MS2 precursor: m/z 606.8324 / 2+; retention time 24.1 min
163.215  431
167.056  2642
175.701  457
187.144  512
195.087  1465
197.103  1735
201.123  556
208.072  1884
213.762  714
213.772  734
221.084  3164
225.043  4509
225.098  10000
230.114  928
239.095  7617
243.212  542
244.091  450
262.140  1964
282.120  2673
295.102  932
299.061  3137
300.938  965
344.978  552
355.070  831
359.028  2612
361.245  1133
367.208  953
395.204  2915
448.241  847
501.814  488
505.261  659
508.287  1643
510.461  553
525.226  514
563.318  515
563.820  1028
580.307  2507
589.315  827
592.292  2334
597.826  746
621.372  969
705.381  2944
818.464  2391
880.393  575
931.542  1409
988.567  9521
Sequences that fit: {"SHGLILSGSVDK": "confident"}
Formula: C52H89N15O18
Share of listed intensity explained: 53%
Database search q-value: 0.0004
Order taken from the database: S9-V10, D11-K12
Peak labels:
262.140 → y2
448.241 → y4
505.261 → y5
592.292 → y6
705.381 → y7
818.464 → y8
931.542 → y9
988.567 → y10
563.318 → y11²⁺
225.098 → b2
282.120 → b3
395.204 → b4
508.287 → b5
621.372 → b6
197.103 → a2
367.208 → a4
597.826 → precursor-H2O²⁺
195.087 → int. HG
201.123 → int. LS

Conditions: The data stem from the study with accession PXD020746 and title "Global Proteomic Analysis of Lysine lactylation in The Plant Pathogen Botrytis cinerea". The sample: organism: Botrytis cinerea; strain: B05.10; material: mycelium; genotype: wild type; medium: YEPD; extract: anti-lactyllysine enriched tryptic peptides. Peptides were generated by digestion with trypsin. Precursors were fragmented using HCD; instrument: Q Exactive HF.